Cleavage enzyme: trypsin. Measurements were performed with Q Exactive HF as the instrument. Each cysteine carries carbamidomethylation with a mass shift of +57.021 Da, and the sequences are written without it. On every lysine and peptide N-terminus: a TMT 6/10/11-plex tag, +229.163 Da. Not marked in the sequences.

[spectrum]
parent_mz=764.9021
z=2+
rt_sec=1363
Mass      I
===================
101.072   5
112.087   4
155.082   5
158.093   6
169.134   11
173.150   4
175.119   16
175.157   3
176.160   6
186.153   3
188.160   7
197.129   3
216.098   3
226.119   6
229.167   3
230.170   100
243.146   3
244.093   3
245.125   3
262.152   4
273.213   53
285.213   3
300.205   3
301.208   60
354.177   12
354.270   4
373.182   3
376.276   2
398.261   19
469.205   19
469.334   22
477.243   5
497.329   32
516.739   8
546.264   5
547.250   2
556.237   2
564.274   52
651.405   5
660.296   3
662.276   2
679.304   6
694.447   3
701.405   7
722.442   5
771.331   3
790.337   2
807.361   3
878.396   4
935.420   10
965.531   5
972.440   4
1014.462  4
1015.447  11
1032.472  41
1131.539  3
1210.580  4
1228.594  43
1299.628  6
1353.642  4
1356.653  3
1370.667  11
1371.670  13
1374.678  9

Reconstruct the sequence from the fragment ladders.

Given a precursor m/z of 764.9021 and a charge of 2+, the neutral mass equals 1527.790 Da.

The y series is read from the C-terminus and starts from water plus a proton (19.018):
y1 175.119: +156.101 = R
y2 262.152: +87.033 = S
y4 477.243: +215.091 = a gap that fits N + T, or Q + S (order open)
y5 564.274: +87.031 = S
y6 679.304: +115.030 = a mass that would fit D
y7 807.361: +128.057 = Q
y8 878.396: +71.035 = A
y9 935.420: +57.024 = G
y10 1032.472: +97.052 = P
y11 1131.539: +99.067 = V
y12 1228.594: +97.055 = P
Mass difference, last y ion to MH+: 300.20 = A with the terminal +229.16

The b series goes from the N-terminus, and its starting value is a proton (1.007):
b1 301.208: +300.201 = A with the terminal +229.16
b2 398.261: +97.053 = P
b3 497.329: +99.068 = V
b5 651.405: +154.076 = a gap that fits G + P (order open)
b6 722.442: +71.037 = A
b8 965.531: +243.089 = a gap that fits D + Q, or E + N, or G + W (order open)

So far the sequence reads APVPGAQ{115.030}S{215.091}SR, with masses in place of the unread parts.

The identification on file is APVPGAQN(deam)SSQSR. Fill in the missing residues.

The gap of 115.030 is N(deam), calculated 115.027.
The gap of 215.091 is SQ, calculated 215.091.
The whole peptide comes to 1527.784 Da, against 1527.790 measured.

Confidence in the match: 99%
Annotated peaks:
mz,ion
101.07,imm(Q)
112.09,imm(R-17)
155.08,int(PG)
158.09,y_1-17
169.13,int(PV-28)
175.12,y_1
197.13,int(PV)
216.10,int(SQ)
226.12,int(PGA)
230.17,cleaved tag
244.09,int(QN(deam))
245.13,y_2-17
262.15,y_2
273.21,a_1
301.21,b_1
354.18,int(PGAQ)
373.18,y_3-17
398.26,b_2
469.21,int(PGAQN(deam))
469.33,a_3
477.24,y_4
497.33,b_3
516.74,y_10^2
546.26,y_5-18
547.25,y_5-17
556.24,int(PGAQN(deam)S)
564.27,y_5
651.41,b_5
662.28,y_6-17
679.30,y_6
694.45,a_6
722.44,b_6
790.34,y_7-17
807.36,y_7
878.40,y_8
935.42,y_9
965.53,b_8
1014.46,y_10-18
1015.45,y_10-17
1032.47,y_10
1131.54,y_11
1210.58,y_12-18
1228.59,y_12